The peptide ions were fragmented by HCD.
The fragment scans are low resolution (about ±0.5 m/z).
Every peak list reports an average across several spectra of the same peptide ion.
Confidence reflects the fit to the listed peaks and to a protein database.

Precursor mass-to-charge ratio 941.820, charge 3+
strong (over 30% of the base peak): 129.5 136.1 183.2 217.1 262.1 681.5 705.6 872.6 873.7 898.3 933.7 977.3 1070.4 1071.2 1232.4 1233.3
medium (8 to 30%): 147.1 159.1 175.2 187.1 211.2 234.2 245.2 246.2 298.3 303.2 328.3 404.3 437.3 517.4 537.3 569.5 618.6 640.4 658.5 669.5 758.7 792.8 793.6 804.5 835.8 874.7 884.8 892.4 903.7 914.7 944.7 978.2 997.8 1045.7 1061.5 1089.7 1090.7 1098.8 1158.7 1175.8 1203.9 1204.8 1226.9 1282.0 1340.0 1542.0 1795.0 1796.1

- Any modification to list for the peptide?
  No reportable modification.

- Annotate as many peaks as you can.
  y1 = 147.1 | y3 = 303.2 | y4 = 404.3 | y5 = 517.4 | y6 = 618.6 | y7 = 705.6 | y8 = 804.5 | y9 = 903.7 | y10 = 1089.7 | y11 = 1204.8 | y14++ = 792.8 | y16 = 1795.0 | y16++ = 898.3 | y17++ = 933.7 | y18++ = 977.3 | y19++ = 1070.4 | y22++ = 1203.9 | y23++ = 1232.4 | y24++ = 1282.0 | b2 = 262.1 | b2-NH3 = 245.2 | a2 = 234.2 | imm(W) = 159.1 | y16 iso1 = 1796.1

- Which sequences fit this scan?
    FNVGGPIWSAPIHDQDWVVSTLTGVK [very high, 99%]

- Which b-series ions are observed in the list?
  b2.

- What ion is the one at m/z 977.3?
  The m/z 977.3 peak is y18++, meaning the last 18 residues (SAPIHDQDWVVSTLTGVK), charge 2+.

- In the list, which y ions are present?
  y1, y3, y4, y5, y6, y7, y8, y9, y10, y11, y14, y16, y17, y18, y19, y22, y23 and y24.